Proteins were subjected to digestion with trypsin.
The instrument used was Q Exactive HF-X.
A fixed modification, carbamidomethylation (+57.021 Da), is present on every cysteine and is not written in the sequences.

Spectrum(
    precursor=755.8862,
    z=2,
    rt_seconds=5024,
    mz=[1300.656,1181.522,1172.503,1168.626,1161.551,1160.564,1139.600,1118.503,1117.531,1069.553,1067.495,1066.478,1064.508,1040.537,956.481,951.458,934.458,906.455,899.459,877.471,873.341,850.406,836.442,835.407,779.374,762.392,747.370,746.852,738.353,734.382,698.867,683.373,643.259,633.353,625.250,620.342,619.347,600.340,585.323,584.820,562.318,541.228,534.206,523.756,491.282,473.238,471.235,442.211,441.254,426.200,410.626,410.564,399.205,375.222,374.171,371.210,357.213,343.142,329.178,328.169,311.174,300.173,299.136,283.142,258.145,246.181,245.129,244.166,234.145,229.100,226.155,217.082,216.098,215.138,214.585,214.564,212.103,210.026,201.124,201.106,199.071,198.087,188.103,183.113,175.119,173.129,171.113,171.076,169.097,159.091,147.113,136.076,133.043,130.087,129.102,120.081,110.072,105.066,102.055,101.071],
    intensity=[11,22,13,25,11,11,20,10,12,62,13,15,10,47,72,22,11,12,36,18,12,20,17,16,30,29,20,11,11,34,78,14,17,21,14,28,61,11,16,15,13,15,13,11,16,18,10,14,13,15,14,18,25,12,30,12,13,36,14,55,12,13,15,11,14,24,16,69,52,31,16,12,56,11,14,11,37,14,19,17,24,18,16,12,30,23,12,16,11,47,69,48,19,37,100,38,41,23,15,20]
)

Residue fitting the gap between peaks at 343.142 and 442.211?
The gap amounts to 99.069; the matching residue is valine (V) at residue mass 99.068.

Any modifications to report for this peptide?
Yes (carbamylation on the N-terminus).

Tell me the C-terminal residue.
K, lysine.

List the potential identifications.
(+43.01)-APMVLGHEAAGTVSK (confidence 0.85)

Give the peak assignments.
* 147.113 = y1
* 234.145 = y2
* 491.282 = y5
* 562.318 = y6
* 633.353 = y7
* 762.392 = y8
* 899.459 = y9
* 956.481 = y10
* 1069.553 = y11
* 1168.626 = y12
* 584.820 = y12(2+)
* 698.867 = y14(2+)
* 212.103 = b2
* 343.142 = b3
* 442.211 = b4
* 129.102 = y1-18
* 130.087 = y1-17
* 1160.564 = b12-18
* 747.370 = p-17(2+)
* 258.145 = internal GTV
* 328.169 = internal PMV
* 441.254 = internal PMVL
* 102.055 = immonium E
* 110.072 = immonium H
* 585.323 = y12(2+) iso1

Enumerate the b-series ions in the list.
b2, b3 and b4.

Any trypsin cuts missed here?
No site was missed.